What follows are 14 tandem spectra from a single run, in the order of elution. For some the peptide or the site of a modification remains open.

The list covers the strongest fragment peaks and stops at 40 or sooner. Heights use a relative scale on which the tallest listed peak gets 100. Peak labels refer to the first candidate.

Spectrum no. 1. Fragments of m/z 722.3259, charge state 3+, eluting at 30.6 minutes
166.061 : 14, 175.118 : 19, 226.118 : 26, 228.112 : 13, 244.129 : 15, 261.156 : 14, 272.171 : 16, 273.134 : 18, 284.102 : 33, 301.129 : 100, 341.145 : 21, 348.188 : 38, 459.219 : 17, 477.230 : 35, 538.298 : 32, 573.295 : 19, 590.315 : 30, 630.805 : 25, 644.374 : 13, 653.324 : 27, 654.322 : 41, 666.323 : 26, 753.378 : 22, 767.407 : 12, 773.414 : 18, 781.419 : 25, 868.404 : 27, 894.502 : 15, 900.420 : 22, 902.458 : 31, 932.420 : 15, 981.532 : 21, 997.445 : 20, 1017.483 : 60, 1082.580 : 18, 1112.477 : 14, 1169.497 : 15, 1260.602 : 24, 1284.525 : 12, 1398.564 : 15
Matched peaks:
175.118: y1+
538.298: y4+
653.324: y5+
781.419: y6+
894.502: y7+
981.532: y8+
1082.580: y9+
301.129: b2+
273.134: a2+
654.322: y5+ isotope
Best candidate: YHSSASGDEM[Oxidation]TSLKDYVTR picked at isotope +2 (fairly high)
Modified residues: oxidation on M10
Bonds covered: 8 of 18

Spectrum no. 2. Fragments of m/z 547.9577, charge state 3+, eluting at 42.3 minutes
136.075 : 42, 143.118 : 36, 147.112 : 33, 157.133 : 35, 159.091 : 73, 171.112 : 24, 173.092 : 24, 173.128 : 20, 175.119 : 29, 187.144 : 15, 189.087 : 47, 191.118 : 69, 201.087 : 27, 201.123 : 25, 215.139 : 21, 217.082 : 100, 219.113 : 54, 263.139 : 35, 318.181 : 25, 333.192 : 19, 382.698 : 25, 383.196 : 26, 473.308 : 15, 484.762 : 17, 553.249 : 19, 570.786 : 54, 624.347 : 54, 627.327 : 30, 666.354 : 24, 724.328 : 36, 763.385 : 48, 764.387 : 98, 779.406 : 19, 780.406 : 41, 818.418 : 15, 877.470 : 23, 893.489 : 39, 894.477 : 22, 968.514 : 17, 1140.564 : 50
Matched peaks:
147.112: y1+
473.308: y5+
968.514: y10+
484.762: y10++
1140.564: y12+
570.786: y12++
627.327: y13++
219.113: b2+
318.181: b3+
191.118: a2+
Best candidate: AFVAIGDSN[Deamidated]GHVGLGVK (fairly high)
Modified residues: deamidation on N9
Precursor error: -0.6 ppm
Bonds covered: 7 of 16
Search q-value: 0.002

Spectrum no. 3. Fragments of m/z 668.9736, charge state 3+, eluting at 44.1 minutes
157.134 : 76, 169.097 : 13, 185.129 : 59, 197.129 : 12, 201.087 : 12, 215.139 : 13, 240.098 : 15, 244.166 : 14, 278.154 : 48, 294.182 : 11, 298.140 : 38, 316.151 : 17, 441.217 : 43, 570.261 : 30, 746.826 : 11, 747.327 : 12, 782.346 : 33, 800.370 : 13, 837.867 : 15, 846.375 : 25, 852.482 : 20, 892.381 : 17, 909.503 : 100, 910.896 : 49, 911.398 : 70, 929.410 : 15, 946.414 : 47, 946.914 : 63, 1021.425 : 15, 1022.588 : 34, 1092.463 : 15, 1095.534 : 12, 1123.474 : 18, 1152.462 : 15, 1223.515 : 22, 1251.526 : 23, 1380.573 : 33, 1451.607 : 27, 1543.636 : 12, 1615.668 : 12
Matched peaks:
278.154: y2+
441.217: y3+
570.261: y4+
746.826: y11++
782.346: y12++
846.375: y13++
910.896: y14++
946.414: y15++
185.129: b2+
837.867: y13-NH3++
157.134: a2+
747.327: y11++ isotope
911.398: y14++ isotope
946.914: y15++ isotope
Best candidate: LAEQAER[Methyl]YEEMAEYMK (very low) / LAEQAERYE[Methyl]EMAEYMK (very low) / LAEQAERYEE[Methyl]MAEYMK (very low) / LAEQAE[Methyl]RYEEMAEYMK (very low)
Positional isomers that this scan does not fully resolve.

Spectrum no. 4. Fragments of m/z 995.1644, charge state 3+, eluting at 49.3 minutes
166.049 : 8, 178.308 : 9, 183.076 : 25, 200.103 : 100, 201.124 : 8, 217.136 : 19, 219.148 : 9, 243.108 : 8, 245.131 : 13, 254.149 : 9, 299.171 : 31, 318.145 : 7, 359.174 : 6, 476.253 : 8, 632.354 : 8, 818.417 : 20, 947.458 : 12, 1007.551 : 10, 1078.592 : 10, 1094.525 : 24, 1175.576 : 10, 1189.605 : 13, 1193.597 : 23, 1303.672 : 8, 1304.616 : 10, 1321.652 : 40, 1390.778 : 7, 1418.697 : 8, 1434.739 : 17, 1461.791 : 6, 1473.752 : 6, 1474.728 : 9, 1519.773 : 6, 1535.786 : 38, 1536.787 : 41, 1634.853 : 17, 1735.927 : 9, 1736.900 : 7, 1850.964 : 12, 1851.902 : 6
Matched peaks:
476.253: y4+
632.354: y5+
818.417: y7+
947.458: y8+
1094.525: y9+
1193.597: y10+
1321.652: y11+
1434.739: y12+
1535.786: y13+
1634.853: y14+
200.103: b2+
299.171: b3+
1175.576: y10-H2O+
183.076: b2-NH3+
201.124: int(TV)
243.108: int(NQ)
1536.787: y13+ isotope
Best candidate: AQVFSTAADNQNTVTIQVFEGERPMTK picked at isotope +1 (medium) / AQVFSTAADN[Deamidated]QNTVTIQVFEGERPMTK (very low) / AQVFSTAADNQN[Deamidated]TVTIQVFEGERPMTK (very low)
Deamidation and a 13C precursor both add about 1 Da.

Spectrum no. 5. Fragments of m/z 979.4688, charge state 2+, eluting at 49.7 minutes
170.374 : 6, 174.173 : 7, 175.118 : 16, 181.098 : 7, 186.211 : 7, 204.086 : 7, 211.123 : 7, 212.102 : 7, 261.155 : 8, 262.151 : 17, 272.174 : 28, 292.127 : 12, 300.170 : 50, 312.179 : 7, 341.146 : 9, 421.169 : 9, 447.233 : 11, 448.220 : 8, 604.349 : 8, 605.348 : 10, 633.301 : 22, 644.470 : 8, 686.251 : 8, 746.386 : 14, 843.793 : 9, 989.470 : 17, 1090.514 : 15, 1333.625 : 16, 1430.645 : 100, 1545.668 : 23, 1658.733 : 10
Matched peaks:
175.118: y1+
262.151: y2+
448.220: y4+
633.301: y6+
746.386: y7+
989.470: y9+
1090.514: y10+
1430.645: y13+
1545.668: y14+
1658.733: y15+
300.170: b2+
272.174: a2+
212.102: int(PN)
341.146: int(PNE)
Best candidate: IWLDPNETNEIANAN[Deamidated]SR (low) / IWLDPNETNEIAN[Deamidated]ANSR (low)
Positional isomers that this scan does not fully resolve.

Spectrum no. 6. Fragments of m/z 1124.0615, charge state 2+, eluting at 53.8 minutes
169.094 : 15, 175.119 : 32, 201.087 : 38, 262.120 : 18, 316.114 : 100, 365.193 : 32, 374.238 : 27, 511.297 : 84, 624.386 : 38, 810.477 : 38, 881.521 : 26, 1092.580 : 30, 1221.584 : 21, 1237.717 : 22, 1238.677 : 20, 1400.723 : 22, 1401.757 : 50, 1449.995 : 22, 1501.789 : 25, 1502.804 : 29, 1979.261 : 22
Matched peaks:
374.238: y3+
511.297: y4+
624.386: y5+
810.477: y7+
881.521: y8+
1501.789: y13+
201.087: b2+
316.114: b3+
365.193: int(LHN)
1502.804: y13+ isotope
Best candidate: AEDMANLTYLNEASVLHNLK picked at isotope +1 (medium) / AEDMANLTYLN[Deamidated]EASVLHNLK (very low)
Deamidation and a 13C precursor both add about 1 Da.

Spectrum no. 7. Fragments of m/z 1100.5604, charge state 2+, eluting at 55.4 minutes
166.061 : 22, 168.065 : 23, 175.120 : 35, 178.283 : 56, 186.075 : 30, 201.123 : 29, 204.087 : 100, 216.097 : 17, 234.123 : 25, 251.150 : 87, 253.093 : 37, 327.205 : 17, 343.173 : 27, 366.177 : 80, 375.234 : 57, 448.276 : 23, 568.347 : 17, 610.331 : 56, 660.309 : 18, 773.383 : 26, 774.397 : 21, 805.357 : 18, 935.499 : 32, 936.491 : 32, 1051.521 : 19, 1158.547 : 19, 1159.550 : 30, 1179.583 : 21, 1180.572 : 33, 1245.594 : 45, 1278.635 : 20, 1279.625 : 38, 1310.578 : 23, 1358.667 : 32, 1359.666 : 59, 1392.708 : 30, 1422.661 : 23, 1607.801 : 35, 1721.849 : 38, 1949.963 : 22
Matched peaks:
175.120: y1+
375.234: y3+
936.491: y8+
1051.521: y9+
1180.572: y10+
1279.625: y11+
1392.708: y12+
1607.801: y14+
1721.849: y15+
1949.963: y17+
251.150: b2+
366.177: b3+
Best candidate: LHDINSQLVEDQ[Deamidated]GFLDSLR (medium) / LHDINSQLVEDQGFLDSLR picked at isotope +1 (very low) / LHDINSQ[Deamidated]LVEDQGFLDSLR (very low)
Deamidation and a 13C precursor both add about 1 Da.

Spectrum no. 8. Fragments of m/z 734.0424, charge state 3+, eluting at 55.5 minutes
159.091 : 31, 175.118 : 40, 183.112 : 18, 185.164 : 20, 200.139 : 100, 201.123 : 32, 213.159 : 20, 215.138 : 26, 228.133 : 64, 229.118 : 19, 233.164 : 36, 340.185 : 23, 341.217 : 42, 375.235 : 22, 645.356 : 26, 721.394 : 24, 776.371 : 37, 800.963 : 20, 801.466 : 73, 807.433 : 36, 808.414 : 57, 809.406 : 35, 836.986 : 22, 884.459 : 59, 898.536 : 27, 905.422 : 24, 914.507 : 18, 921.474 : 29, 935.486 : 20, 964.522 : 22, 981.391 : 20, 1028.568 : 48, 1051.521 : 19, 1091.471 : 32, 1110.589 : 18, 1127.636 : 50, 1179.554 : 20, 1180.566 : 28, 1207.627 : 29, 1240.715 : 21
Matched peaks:
175.118: y1+
375.235: y3+
807.433: y7+
935.486: y8+
1179.554: y10+
921.474: b8+
1180.566: y10+ isotope
Best candidate: LHDINSQLVEDQGFLDSLR picked at isotope +1 (fairly high)
Modified residues: none
Bonds covered: 6 of 18
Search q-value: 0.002

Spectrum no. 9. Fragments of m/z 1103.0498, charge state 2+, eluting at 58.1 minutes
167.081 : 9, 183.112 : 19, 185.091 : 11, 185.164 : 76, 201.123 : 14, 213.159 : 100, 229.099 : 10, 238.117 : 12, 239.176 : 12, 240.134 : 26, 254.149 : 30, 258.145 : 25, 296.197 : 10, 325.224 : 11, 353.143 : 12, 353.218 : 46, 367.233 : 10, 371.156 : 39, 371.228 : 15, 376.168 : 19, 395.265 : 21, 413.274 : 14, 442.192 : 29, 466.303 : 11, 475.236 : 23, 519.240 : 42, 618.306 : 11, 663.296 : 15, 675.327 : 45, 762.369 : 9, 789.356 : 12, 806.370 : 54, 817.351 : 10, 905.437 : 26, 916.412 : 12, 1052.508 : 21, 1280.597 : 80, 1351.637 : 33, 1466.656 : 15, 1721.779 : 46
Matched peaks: none
Best candidate: none found

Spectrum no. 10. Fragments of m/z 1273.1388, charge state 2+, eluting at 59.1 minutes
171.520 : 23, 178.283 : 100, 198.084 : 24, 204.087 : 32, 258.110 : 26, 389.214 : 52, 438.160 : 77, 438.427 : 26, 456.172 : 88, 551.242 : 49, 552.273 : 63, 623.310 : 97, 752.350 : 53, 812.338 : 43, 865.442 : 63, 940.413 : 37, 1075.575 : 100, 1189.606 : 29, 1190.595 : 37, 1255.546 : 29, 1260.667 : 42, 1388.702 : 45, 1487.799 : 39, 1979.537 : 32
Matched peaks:
389.214: y4+
552.273: y5+
623.310: y6+
752.350: y7+
865.442: y8+
1075.575: y10+
1189.606: y11+
1260.667: y12+
1388.702: y13+
1487.799: y14+
258.110: b2+
456.172: b5-NH3+
812.338: b8-H2O+
940.413: b9-H2O+
Best candidate: QEGGTLEDQVVQANPILEAYGNAK picked at isotope +1 (fairly high)
Modified residues: none
Bonds covered: 11 of 23
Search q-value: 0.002

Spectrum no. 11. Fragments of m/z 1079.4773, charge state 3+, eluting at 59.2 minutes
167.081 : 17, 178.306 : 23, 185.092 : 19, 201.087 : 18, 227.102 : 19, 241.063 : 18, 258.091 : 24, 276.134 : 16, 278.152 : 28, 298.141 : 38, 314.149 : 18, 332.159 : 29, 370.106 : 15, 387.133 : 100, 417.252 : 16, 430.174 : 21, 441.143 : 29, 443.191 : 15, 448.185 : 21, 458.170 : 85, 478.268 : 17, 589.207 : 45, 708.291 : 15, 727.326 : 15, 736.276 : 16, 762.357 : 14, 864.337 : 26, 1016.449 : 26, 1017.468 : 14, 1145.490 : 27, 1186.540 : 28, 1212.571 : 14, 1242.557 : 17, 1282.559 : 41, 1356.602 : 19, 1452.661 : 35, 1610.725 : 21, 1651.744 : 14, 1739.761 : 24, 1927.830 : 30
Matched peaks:
278.152: y2+
478.268: y4+
1016.449: y8+
1145.490: y9+
1282.559: y10+
1452.661: y12+
762.357: y13++
1610.725: y14+
1739.761: y15+
258.091: b2+
387.133: b3+
458.170: b4+
430.174: a4+
167.081: int(PS-H2O)
185.092: int(PS)
201.087: int(EA)
227.102: int(PE)
298.141: int(PEA)
314.149: int(PSF-H2O)
332.159: int(PSF)
Best candidate: C[Carbamidomethyl]PEALFQ[Deamidated]PSFLGM[Oxidation]ESAGIHETC[Carbamidomethyl]YNSIMK picked at isotope +2 (low) / C[Carbamidomethyl]PEALFQPSFLGM[Oxidation]ESAGIHETC[Carbamidomethyl]YNSIMK picked at isotope +3 (very low) / C[Carbamidomethyl]PEALFQP[Oxidation]SFLGMESAGIHETC[Carbamidomethyl]YNSIMK picked at isotope +3 (very low)

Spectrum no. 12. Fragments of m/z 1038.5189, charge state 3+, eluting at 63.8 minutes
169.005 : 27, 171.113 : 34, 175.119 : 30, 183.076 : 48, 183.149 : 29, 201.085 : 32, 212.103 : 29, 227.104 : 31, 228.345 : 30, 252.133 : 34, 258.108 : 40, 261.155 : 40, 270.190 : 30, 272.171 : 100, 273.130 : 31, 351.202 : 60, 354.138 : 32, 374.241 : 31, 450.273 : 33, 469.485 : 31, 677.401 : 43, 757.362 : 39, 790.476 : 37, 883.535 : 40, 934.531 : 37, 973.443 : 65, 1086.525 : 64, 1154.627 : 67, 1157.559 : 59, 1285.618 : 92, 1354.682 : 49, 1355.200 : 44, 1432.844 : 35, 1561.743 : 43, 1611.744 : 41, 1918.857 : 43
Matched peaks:
261.155: y2+
374.241: y3+
757.362: y6+
973.443: y8+
1086.525: y9+
1157.559: y10+
1285.618: y12+
1354.682: y27++
201.085: b2+
258.108: b3+
183.076: b2-H2O+
252.133: int(PPG)
351.202: int(PPGV)
354.138: int(SEH)
450.273: int(PPGVV)
Best candidate: EAGFPPGVVNIISGYGPTAGAAISEHMDINK picked at isotope +1 (fairly high)
Modified residues: none
Bonds covered: 10 of 30
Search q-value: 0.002

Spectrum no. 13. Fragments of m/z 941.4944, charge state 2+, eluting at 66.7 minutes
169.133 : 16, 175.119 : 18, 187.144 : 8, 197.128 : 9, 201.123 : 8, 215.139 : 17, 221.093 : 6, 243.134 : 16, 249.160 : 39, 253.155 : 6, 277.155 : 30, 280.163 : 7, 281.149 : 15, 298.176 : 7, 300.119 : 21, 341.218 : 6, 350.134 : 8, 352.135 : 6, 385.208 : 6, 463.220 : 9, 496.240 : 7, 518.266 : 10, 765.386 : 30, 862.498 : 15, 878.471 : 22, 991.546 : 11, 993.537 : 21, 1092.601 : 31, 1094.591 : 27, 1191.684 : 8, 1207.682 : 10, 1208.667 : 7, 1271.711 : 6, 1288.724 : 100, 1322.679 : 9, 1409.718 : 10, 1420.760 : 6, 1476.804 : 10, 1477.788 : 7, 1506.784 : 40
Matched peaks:
175.119: y1+
765.386: y7+
878.471: y8+
991.546: y9+
1092.601: y10+
1191.684: y11+
1288.724: y12+
243.134: b2+
463.220: b4+
1271.711: y12-NH3+
215.139: a2+
169.133: int(PV-CO)
197.128: int(PV)
201.123: int(VT)
221.093: int(YG)
280.163: int(PVT-H2O)
298.176: int(PVT)
350.134: int(EYG)
352.135: int(YGM)
Best candidate: LEYGMPVTLIGESVFAR (high)
Modified residues: none
Precursor error: +1.9 ppm
Bonds covered: 9 of 16
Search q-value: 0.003

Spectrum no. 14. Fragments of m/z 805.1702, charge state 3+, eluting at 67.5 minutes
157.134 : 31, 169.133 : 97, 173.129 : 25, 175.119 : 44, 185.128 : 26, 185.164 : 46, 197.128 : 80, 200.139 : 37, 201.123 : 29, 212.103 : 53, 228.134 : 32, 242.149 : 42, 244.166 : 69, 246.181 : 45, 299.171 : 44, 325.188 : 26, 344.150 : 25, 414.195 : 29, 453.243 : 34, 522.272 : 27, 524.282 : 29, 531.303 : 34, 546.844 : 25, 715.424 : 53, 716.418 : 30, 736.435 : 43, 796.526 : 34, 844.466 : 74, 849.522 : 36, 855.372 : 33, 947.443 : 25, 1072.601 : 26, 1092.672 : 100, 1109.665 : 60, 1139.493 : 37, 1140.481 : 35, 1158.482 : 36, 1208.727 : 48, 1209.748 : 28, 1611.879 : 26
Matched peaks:
244.166: y2+
1092.672: y10+
546.844: y10++
796.526: b8+
1109.665: b12+
1208.727: b13+
169.133: b3-H2O++
228.134: int(AGV)
242.149: int(LAG)
299.171: int(QAV)
325.188: int(LPN)
453.243: int(PNIQ)
524.282: int(PNIQA)
Best candidate: KLLAGVTIAQGGVLPNIQAVLLPK (low)

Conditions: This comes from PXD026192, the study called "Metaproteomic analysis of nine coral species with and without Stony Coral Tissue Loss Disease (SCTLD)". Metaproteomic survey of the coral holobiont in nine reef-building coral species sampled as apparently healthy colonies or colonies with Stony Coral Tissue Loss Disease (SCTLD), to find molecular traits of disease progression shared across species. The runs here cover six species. Sample conditions: organism: Dichocoenia stokesii; material: coral nubbin (tissue with skeleton). Enzyme used for proteolysis: trypsin. Spectra were acquired on Orbitrap Fusion Lumos.